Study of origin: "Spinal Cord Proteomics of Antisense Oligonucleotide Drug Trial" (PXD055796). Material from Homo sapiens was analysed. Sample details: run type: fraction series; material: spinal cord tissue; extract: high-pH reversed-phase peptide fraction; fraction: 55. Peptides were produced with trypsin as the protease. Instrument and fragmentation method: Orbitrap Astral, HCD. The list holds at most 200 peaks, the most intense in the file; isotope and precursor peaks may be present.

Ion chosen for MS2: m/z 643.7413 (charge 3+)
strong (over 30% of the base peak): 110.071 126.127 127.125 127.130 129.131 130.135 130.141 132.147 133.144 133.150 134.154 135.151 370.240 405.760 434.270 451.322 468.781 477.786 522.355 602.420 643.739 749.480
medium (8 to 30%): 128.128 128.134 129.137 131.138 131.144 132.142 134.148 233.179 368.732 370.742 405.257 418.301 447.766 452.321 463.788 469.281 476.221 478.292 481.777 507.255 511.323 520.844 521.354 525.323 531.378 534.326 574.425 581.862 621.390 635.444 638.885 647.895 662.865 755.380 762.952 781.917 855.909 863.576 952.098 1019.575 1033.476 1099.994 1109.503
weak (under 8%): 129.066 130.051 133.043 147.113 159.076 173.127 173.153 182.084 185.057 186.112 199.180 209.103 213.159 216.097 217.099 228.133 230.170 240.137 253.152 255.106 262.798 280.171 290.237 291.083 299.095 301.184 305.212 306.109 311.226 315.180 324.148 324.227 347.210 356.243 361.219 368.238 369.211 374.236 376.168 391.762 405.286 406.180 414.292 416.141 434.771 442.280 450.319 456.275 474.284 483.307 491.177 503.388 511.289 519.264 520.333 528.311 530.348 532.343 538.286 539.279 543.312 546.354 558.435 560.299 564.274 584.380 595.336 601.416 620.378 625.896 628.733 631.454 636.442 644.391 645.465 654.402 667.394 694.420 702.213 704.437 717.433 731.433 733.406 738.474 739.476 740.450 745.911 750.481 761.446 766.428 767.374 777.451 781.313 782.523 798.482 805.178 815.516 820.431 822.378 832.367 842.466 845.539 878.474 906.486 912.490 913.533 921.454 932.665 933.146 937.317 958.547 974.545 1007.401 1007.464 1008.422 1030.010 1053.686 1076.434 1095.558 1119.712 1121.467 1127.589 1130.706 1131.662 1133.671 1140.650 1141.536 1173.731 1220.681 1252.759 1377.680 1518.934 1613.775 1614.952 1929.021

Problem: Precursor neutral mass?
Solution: From (m/z − 1.00728) × 3 we get 1928.202 Da.

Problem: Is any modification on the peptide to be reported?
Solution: Yes, this peptide carries a TMTpro tag on the N-terminus and a TMTpro tag on K13.

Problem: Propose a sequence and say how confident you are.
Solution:
1) [TMTpro]-LIAHAGSLLNLAK[TMTpro] [confident]

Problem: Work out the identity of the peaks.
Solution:
ion	m/z
imm H	110.07
tag reporter	126.13
tag reporter	127.13
tag reporter	127.13
tag reporter	128.13
tag reporter	128.13
internal AG	129.07
tag reporter	129.13
tag reporter	129.14
tag reporter	130.14
tag reporter	130.14
tag reporter	131.14
tag reporter	131.14
tag reporter	132.14
tag reporter	132.15
tag reporter	133.14
tag reporter	133.15
tag reporter	134.15
tag reporter	134.15
tag reporter	135.15
internal AH	209.10
internal AGS	216.10
internal LN	228.13
whole tag	305.21
b4^2+	370.24
b4^2+ iso1	370.74
b5^2+	405.76
b1	418.30
b6^2+	434.27
b6^2+ iso1	434.77
y1	451.32
y1 iso1	452.32
b7-H2O^2+	468.78
b7-H2O^2+ iso1	469.28
b7^2+	477.79
b7^2+ iso1	478.29
a2	503.39
y2	522.36
b8-H2O^2+	525.32
b2	531.38
b8^2+	534.33
a3	574.43
b9-H2O^2+	581.86
b3	602.42
y3	635.44
y3 iso1	636.44
b10-H2O^2+	638.89
prec^3+	643.74
b10^2+	647.90
b11^2+	704.44
b12-NH3^2+	731.43
y4	749.48
y4 iso1	750.48
y5-NH3	845.54
y8	1119.71
y9-NH3	1173.73